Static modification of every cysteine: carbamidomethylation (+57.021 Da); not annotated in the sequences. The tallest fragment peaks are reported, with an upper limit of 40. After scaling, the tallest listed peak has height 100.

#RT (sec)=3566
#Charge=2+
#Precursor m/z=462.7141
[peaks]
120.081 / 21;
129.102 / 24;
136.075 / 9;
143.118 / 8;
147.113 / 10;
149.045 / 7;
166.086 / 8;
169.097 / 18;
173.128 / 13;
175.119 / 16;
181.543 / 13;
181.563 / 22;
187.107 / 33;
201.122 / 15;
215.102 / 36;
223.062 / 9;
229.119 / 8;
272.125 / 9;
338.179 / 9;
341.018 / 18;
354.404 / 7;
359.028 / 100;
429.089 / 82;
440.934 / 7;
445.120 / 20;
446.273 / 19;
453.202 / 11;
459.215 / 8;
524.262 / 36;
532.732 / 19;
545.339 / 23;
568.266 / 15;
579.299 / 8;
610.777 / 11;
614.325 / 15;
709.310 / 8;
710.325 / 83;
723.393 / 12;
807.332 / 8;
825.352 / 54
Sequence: VDGEWYR 0.99
PTMs: none
Formula: C42H57N11O13
Calculated monoisotopic mass: 923.4137 Da
Backbone bonds with an ion: 6 of 6
From protein: Staphylococcal nuclease domain-containing protein 1 (Snd1, Q78PY7)
Position in protein: 741-747
Protein's organism: Mus musculus
Precursor neutral mass: 923.414 Da
Peptide ends: one end was not made by the enzyme
Annotation: 710.325 [y5] | 825.352 [y6] | 524.262 [y3] | 215.102 [b2] | 187.107 [a2] | 175.119 [y1] | 338.179 [y2] | 272.125 [b3] | 136.075 [Imm-Y]

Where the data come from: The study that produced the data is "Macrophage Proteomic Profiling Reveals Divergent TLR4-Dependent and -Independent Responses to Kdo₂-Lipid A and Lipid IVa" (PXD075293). The analysed material came from Mus musculus. The sample: strain: immortalized bone-marrow-derived macrophages (iBMDM); material: cells; genotype: AOAH knockout; treatment: Pam3CSK4 priming then transfected Kdo2-lipid A (double stimulation); time: 6 h priming then 24 h transfection. Protease for the digest: trypsin. Mass spectrometer LTQ Orbitrap Elite, fragmentation HCD.